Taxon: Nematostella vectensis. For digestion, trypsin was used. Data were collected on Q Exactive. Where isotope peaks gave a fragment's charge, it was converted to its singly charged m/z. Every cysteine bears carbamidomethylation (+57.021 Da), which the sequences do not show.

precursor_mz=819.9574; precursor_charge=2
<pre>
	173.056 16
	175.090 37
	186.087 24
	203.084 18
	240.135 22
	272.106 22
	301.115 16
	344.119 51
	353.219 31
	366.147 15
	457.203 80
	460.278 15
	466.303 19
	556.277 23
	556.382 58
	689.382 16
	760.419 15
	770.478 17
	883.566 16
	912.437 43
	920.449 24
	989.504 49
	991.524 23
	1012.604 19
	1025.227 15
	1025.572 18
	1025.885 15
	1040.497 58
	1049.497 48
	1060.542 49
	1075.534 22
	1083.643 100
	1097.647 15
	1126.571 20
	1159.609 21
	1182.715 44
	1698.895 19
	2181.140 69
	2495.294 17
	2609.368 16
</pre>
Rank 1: [Carbamyl]-EGNLVAEIVDPALKK (0.90)
PTMs: carbamylation on the N-terminus
Mass error: +0.9 ppm
Matched intensity: 35%
Bonds covered: 8 of 14
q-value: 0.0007
Protein: Actin-interacting protein 1 (NEMVEDRAFT_v1g164461, A7RZB4)
Position in protein: 221-235
Measured neutral mass: 1637.900 Da
Peak assignments:
mz,ion
1083.643,y10
457.203,b4
556.382,y5
344.119,b3
1182.715,y11
556.277,b5
1012.604,y9
770.478,y7
173.056,b1
883.566,y8